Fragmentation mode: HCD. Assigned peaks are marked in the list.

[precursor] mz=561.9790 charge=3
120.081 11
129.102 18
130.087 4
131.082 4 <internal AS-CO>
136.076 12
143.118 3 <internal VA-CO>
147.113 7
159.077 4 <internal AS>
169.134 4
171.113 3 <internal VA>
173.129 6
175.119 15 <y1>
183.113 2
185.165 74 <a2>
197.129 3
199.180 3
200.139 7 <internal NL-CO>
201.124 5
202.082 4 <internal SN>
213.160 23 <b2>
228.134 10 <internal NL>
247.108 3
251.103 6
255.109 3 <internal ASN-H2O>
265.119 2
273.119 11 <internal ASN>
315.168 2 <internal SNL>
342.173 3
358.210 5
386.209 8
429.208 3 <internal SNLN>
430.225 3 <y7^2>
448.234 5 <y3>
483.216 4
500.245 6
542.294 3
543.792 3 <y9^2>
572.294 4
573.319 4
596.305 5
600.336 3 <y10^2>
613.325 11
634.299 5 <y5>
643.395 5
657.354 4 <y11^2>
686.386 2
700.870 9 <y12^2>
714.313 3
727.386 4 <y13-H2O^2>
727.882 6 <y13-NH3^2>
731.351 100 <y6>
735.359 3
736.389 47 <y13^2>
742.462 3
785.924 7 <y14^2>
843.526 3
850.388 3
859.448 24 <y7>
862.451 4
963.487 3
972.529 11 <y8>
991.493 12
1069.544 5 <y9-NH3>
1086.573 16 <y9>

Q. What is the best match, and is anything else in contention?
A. LVASNLNLKPGEC[Carbamidomethyl]LR [0.99]

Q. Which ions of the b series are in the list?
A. b2.

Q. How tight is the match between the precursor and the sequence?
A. The calculated value is m/z 561.9785, and the resulting error is +0.8 ppm.

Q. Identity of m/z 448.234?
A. The peak at m/z 448.234 belongs to y3, i.e. the last 3 residues (CLR), charge 1+.

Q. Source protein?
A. Galectin-1 (LGALS1, P09382), residues 5 to 19.